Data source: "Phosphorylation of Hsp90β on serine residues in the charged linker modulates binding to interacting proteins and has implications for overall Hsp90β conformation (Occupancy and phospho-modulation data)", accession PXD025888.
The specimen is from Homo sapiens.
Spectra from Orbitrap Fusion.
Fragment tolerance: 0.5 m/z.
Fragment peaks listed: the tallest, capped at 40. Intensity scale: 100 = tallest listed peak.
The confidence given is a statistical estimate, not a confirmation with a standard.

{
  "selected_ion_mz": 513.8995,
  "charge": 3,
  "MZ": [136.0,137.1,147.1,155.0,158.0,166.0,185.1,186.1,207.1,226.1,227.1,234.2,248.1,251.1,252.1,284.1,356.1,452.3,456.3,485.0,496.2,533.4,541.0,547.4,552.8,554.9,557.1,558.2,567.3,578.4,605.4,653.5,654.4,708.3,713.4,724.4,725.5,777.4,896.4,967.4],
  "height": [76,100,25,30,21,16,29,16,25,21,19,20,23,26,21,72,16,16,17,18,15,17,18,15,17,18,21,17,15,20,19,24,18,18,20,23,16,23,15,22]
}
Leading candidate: NANC(+57.02)LATSHDGDVR(+10.01)
Confidence in the match: 99%
Next best: n/a
Modified residues: carbamidomethylation on C4 and a heavy SILAC label on R14
Elemental formula: C53[13C]6H96N18[15N]4O24S
Theoretical neutral mass: 1538.6771 Da
Error: -0.3 ppm
Explained intensity: 25%
Backbone bonds with an ion: 9 of 13
Protein match: GATOR2 complex protein WDR59 (WDR59, Q6PJI9)
Organism: Homo sapiens
Fragment ions:
mz,ion
158.0,a2
185.1,y1
284.1,y2
452.3,y12+++
456.3,y4
541.0,y10++
708.3,y6
713.4,y13++
896.4,y8
967.4,y9